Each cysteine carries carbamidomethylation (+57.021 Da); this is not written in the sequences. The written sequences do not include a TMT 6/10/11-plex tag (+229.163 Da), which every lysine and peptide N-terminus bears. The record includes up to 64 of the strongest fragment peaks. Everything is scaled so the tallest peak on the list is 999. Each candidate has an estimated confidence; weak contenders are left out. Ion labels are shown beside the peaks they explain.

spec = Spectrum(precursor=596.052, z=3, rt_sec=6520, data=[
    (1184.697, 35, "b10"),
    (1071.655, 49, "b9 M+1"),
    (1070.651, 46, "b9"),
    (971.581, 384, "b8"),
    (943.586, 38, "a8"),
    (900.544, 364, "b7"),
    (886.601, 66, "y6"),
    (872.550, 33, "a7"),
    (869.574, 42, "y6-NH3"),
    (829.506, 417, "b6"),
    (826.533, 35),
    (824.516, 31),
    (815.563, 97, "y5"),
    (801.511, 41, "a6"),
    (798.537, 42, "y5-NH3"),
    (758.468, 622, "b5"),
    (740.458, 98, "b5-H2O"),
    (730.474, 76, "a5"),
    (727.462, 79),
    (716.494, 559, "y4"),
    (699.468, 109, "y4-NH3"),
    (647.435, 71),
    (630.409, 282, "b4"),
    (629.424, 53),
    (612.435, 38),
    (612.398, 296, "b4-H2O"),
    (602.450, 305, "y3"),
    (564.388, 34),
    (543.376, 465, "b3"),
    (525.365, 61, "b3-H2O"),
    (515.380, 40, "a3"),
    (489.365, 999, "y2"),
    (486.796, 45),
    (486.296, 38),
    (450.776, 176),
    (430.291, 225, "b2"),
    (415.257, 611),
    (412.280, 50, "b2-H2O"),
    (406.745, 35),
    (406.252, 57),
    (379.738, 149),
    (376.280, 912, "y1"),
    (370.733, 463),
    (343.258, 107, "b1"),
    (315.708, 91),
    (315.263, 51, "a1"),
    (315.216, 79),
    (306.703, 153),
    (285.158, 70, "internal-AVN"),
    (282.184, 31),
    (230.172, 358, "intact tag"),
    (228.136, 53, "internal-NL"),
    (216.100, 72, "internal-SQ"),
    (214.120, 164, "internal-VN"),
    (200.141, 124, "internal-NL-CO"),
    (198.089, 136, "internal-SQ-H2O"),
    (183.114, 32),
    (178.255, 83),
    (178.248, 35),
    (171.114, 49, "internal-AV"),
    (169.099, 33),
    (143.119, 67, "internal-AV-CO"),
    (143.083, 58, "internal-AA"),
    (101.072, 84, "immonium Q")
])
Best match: LSLSQAAAVNLLK
Probability correct: 0.99
Intensity explained: 77% | Species: Desulfitobacterium hafniense | Measured neutral mass: 1785.134 Da | Order not fixed by the main ion series: none

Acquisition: Sample from Desulfitobacterium hafniense DCB-2. Conditions of this sample: strain: DCB-2; material: cells; extract: OFF-Gel peptide fraction; fraction: 12. The protease here was trypsin. Which instrument and fragmentation? Orbitrap Fusion Lumos and HCD.